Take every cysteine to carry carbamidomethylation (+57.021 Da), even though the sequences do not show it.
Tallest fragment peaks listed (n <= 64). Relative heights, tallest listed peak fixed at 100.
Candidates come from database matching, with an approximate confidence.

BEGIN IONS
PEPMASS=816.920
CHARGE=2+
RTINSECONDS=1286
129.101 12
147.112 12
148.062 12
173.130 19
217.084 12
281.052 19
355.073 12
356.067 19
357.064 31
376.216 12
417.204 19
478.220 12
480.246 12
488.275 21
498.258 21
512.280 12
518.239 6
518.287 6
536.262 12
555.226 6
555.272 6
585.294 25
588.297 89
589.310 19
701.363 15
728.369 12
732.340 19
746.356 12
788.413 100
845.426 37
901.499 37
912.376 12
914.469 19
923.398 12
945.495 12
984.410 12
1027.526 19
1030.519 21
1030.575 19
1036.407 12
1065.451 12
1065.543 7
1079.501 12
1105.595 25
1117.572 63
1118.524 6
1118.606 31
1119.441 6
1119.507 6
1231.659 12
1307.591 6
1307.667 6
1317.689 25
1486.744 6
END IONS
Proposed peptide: VTDSLSEISIPDQTK, almost certain, 99%
Monoisotopic mass: 1631.8254 Da
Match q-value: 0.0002
Neutral mass: 1631.825 Da
Residues the ladder does not order: V1-D3, S4-L5, S6-E7, S9-I10, P11-D12, Q13-T14
Peak labels:
ion	m/z
y1-18	129.101
y1	147.112
a2	173.130
int(TD)	217.084
y3	376.216
b5-18	498.258
b6-18	585.294
y5	588.297
b7	732.340
y7	788.413
b8	845.426
y8	901.499
b10-18	1027.526
y10	1117.572
y12	1317.689

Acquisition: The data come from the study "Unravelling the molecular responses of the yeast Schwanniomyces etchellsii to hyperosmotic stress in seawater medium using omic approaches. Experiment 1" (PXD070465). Sample details: organism: Schwanniomyces etchellsii; strain: CECT 11406; material: yeast cells. The protein sample was treated with trypsin for digestion. Instrument = TripleTOF 6600+.